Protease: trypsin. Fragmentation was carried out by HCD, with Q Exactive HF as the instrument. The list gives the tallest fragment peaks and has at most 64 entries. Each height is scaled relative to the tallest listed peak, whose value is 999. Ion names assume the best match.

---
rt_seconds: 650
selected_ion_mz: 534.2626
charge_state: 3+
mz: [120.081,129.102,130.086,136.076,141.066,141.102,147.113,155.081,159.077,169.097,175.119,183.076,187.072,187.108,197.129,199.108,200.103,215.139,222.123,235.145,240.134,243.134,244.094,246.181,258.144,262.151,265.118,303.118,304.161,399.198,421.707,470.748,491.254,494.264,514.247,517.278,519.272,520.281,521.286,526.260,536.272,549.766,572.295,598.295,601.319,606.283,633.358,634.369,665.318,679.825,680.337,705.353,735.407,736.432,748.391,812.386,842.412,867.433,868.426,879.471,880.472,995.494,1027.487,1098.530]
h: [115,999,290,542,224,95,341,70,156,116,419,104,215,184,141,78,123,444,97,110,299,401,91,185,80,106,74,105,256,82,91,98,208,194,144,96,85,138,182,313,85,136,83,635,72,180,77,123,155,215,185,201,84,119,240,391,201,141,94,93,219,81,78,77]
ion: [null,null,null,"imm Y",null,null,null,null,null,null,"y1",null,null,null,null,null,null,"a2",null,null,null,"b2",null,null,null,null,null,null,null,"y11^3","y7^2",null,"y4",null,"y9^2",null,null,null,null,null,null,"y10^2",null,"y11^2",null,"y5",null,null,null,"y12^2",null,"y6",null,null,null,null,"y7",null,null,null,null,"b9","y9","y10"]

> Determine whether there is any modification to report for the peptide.
None.

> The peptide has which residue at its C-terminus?
That is arginine (R).

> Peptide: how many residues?
14 residues in total.

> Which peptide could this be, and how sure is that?
IEYPAGQHVDSTQR (0.99)